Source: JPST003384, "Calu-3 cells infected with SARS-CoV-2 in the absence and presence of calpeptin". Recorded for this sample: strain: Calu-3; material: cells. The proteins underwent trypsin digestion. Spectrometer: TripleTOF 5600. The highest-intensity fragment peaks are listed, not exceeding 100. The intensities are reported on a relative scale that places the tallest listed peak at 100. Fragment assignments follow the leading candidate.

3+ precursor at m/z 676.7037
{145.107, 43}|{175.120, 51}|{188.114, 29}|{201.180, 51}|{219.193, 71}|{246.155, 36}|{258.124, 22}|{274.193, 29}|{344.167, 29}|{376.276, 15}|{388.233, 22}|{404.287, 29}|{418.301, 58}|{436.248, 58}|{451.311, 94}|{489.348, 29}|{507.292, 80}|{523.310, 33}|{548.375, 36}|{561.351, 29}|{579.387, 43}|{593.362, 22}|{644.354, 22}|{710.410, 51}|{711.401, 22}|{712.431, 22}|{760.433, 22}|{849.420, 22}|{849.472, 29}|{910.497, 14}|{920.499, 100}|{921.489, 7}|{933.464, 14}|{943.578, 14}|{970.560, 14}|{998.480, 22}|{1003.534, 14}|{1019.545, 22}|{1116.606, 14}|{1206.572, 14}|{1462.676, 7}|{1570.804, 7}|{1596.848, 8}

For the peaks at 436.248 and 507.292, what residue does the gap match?
Here the gap is 71.044, a match for alanine (A) with its residue mass of 71.037.

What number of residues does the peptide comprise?
Number of residues: 13.

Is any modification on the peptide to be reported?
Yes, an iTRAQ 8-plex tag on the N-terminus and an iTRAQ 8-plex tag on K13.

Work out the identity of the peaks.
451.31	y1 +K[iTRAQ8plex]
579.39	y2 +Q
710.41	y3 +M
436.25	b1 +[iTRAQ8plex]-M
507.29	b2 +A
920.50	b6
1019.55	b7 +V

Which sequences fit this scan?
  [iTRAQ8plex]-MAVQDAVDALMQK[iTRAQ8plex] | 95%